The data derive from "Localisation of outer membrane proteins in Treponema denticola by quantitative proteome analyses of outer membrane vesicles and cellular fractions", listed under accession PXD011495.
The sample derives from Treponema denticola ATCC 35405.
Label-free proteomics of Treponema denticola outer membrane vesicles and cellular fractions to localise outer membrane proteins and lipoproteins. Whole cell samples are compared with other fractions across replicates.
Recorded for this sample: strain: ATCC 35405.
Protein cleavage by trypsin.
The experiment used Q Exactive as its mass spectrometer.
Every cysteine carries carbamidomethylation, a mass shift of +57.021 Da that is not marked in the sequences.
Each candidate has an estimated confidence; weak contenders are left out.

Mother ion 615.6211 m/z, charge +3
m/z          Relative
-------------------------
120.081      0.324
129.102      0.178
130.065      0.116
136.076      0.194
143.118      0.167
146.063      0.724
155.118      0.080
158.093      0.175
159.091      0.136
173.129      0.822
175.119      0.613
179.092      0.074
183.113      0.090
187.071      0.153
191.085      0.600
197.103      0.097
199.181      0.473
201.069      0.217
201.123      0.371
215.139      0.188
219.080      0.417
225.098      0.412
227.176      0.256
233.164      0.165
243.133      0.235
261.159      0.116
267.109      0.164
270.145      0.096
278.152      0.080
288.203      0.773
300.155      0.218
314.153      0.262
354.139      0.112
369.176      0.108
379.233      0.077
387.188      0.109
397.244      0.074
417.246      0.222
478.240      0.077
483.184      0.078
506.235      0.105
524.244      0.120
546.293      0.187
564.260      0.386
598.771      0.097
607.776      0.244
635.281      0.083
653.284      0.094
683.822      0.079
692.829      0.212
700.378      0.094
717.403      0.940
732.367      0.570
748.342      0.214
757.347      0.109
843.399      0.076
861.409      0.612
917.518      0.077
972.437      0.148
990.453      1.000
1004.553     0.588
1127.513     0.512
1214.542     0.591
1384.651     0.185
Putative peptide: MSLEGLSHEEWEELR
Probability correct: 0.99
PTMs: none | Monoisotopic mass: 1843.8411 Da | Precursor mass error: +0.2 ppm | Protein: Serine hydroxymethyltransferase (glyA, Q73JA7) | Measured neutral mass: 1843.841 Da | Order not fixed by the main ion series: M1-S2, G5-L6
Interpreted peaks:
  175.119 y1
  288.203 y2
  417.246 y3
  546.293 y4
  732.367 y5
  861.409 y6
  990.453 y7
  1127.513 y8
  564.260 y8++
  1214.542 y9
  607.776 y9++
  1384.651 y11
  692.829 y11++
  757.347 y12++
  219.080 b2
  158.093 y1-NH3
  843.399 y6-H2O
  972.437 y7-H2O
  598.771 y9-H2O++
  683.822 y11-H2O++
  748.342 y12-H2O++
  201.069 b2-H2O
  314.153 b3-H2O
  191.085 a2
  173.129 int. SL-CO
  183.113 int. SL-H2O
  187.071 int. EG
  197.103 int. SH-CO
  201.123 int. SL
  215.139 int. LE-CO
  225.098 int. SH
  243.133 int. LE
  267.109 int. HE
  300.155 int. LEG
  354.139 int. SHE
  387.188 int. SLEG
  483.184 int. SHEE
  159.091 imm W